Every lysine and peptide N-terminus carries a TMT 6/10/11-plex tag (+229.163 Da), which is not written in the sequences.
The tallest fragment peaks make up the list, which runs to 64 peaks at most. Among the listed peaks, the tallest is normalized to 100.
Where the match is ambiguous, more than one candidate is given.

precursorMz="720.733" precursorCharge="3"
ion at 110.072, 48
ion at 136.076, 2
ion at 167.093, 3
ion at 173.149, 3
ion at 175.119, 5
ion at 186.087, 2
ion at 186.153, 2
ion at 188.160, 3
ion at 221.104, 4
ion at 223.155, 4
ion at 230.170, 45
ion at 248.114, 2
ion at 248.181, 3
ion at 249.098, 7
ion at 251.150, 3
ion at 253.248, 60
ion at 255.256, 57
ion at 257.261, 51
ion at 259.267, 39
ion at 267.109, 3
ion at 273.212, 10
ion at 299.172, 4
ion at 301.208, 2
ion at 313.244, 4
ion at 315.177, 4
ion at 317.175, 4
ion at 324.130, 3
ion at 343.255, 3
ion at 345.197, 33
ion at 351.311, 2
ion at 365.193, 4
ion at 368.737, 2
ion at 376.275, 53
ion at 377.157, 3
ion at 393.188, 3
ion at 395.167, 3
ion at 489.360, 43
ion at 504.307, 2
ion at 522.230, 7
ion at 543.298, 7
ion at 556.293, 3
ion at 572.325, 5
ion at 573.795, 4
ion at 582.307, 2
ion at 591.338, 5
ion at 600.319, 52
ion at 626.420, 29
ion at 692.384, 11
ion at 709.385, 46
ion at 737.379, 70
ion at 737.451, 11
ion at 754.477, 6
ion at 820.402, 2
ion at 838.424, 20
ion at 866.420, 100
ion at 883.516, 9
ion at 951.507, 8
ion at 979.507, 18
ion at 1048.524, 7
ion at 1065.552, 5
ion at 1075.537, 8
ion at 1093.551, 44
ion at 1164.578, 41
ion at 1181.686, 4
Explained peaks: H immonium (110.072), int NA (186.087), int HI-CO (223.155), whole tag (230.170), int HE-H2O (249.098), int HI (251.150), int HE (267.109), int INA (299.172), int GHE (324.130), b1 (345.197), y1 (376.275), int EQH-H2O (377.157), int PTGH (393.188), int EQH (395.167), y2 (489.360), int PTGHE (522.230), b3 (543.298), a4 (572.325), b9-H2O(2+) (573.795), b4-H2O (582.307), b4 (600.319), y3 (626.420), a5 (709.385), b5 (737.379), y4-NH3 (737.451), y4 (754.477), a6 (838.424), b6 (866.420), y5 (883.516), a7 (951.507), b7 (979.507), a8 (1065.552), b8-H2O (1075.537), b8 (1093.551), b9 (1164.578), y8 (1181.686)
ID: DPTGHEINALEQHIK
Posterior probability: 99%
Runners-up: none found
Formula: C89[13C]8H156N24[15N]2O29
Monoisotopic mass: 2159.1741 Da
Intensity explained: 71%
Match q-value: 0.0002
Protein: Probable UDP-arabinopyranose mutase 1 (UPTG, O04300)
Protein positions: 111-125
Organism: Pisum sativum
Order not shown by the fragments: P2-T3

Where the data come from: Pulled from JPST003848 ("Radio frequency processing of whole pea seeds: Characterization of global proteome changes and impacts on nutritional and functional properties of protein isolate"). Sample source (organism): Lathyrus oleraceus subsp. oleraceus. The sample: material: seed protein isolate. Enzymatic digestion was performed using trypsin. The experiment used Q Exactive as its mass spectrometer.